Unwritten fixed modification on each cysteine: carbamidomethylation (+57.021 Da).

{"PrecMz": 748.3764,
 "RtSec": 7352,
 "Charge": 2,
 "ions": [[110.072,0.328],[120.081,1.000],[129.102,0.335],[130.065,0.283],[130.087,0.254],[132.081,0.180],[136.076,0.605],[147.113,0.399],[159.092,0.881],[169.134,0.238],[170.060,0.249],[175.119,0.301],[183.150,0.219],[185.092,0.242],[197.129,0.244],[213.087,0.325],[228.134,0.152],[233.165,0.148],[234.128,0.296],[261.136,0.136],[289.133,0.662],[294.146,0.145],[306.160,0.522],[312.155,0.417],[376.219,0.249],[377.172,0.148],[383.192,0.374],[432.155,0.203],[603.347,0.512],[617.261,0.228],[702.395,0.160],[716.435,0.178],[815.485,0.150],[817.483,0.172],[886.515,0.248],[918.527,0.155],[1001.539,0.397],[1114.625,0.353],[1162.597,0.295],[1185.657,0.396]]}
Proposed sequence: WFDETTIGGLTQK, confident, 99%
Mods: none; Chemical formula: C68H102N16O22; Calculated mass: 1494.7355 Da; Precursor error: +1.9 ppm; Matched intensity: 40%; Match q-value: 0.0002; Protein match: Multidrug resistance protein pgp-3 (pgp-3, P34713); Protein positions: 146-158; Neutral mass: 1494.738 Da; Order not shown by the fragments: W1-F2, D3-E4, G8-L10, T11-Q12
Fragment ions: 120.081 imm F; 159.092 imm W; 306.160 a2; 603.347 y6; 147.113 y1; 129.102 y1-H2O; 1162.597 y11; 130.087 y1-NH3; 376.219 y3; 716.435 y7; 817.483 y8; 918.527 y9; 228.134 int IGG

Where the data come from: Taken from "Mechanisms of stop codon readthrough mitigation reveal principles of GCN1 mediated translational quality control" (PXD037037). Organisms in this study: Caenorhabditis elegans and Homo sapiens. The digesting enzyme was trypsin. Instrument used: Q Exactive HF. Fragmentation used: HCD.